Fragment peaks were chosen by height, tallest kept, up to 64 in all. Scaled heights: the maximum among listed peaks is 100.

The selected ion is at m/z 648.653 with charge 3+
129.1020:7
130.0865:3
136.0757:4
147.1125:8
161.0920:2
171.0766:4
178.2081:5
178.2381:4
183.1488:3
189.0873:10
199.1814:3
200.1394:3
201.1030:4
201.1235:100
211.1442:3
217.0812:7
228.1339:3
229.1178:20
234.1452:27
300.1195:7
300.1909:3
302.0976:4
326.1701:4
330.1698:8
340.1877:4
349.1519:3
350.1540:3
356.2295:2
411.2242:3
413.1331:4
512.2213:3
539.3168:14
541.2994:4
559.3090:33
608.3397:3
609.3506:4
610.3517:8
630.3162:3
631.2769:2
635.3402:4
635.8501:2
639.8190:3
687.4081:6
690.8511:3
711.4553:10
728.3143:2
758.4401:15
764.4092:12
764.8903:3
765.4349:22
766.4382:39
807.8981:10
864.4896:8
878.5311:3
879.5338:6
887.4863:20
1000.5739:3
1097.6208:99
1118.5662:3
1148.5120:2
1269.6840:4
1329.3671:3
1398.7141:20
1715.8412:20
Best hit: DITSEEGDPLEAKPLDSK (confident)
Molecular formula: C82H134N20O34; Matched intensity: 72%; Backbone bonds with an ion: 12 of 17; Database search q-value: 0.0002; Taxon: Trichoplusia ni; Observed mass: 1942.937 Da; Residues the ladder does not order: D1-I2, S4-E5, G7-D8, P14-D16
Ions assigned: 129.10: y1-H2O; 130.09: y1-NH3; 147.11: y1; 161.09: internal-TS-CO; 171.08: internal-TS-H2O; 183.15: internal-PL-CO; 189.09: internal-TS; 200.14: internal-AK; 201.12: a2; 211.14: internal-PL; 217.08: internal-SE; 229.12: b2; 234.15: y2; 302.10: internal-EGD; 326.17: internal-DPL; 330.17: b3; 340.19: internal-PLE; 411.22: internal-PLEA; 539.32: internal-PLEAK; 541.30: y5-H2O; 559.31: y5; 635.34: y12++; 687.41: y6; 690.85: y13-H2O++; 758.44: y7; 807.90: y15++; 887.49: y8; 1000.57: y9; 1097.62: y10; 1269.68: y12; 1398.71: y13; 1715.84: y16

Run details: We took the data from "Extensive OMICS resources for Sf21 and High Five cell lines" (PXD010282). The study covers Spodoptera frugiperda and Trichoplusia ni. Sample details: strain: High Five; material: cells; extract: tryptic peptides, high pH reversed-phase prefractionated; method: MaxQuant Andromeda peak list, HCD FTMS. Proteins were proteolysed with trypsin. Note that fragments of known charge are reported as if singly charged.